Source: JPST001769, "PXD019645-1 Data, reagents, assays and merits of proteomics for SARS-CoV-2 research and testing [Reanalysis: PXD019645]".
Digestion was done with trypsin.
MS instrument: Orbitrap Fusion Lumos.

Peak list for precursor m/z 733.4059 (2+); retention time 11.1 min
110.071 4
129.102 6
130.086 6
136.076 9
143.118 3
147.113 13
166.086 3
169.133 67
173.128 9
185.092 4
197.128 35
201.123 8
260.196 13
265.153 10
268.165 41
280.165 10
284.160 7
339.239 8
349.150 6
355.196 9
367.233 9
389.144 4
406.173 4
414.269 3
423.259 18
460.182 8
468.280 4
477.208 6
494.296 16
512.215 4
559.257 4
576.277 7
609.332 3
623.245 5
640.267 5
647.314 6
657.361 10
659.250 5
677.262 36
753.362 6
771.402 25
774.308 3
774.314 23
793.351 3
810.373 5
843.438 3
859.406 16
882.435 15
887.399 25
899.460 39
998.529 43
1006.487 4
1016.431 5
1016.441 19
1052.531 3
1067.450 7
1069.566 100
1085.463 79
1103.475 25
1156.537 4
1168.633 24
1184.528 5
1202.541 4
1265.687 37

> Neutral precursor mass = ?
1464.797 Da, found by subtracting 1.00728 from the m/z and multiplying the difference by 2.

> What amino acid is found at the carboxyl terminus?
K, that is, lysine.

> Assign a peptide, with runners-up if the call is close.
LSPVAVQNYAYLK
ID confidence: almost certain
Alternatives: none close

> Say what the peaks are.
y1-H2O+: 129.102
y1-NH3+: 130.086
immonium Y: 136.076
y1+: 147.113
internal PV-CO: 169.133
a2+: 173.128
internal SP: 185.092
internal PV: 197.128
b2+: 201.123
y2+: 260.196
internal PVA: 268.165
b3-H2O+: 280.165
internal SPV: 284.160
internal NYA: 349.150
internal SPVA: 355.196
internal PVAV: 367.233
internal QNY: 406.173
y3+: 423.259
b5+: 468.280
internal QNYA: 477.208
y4+: 494.296
internal NYAY: 512.215
internal PVAVQN: 609.332
y5+: 657.361
y6+: 771.402
y7-NH3+: 882.435
y7+: 899.460
y8+: 998.529
y9-NH3+: 1052.531
y9+: 1069.566
y10+: 1168.633
y11+: 1265.687

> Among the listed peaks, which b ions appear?
b2 and b5.

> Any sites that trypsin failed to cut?
There are none.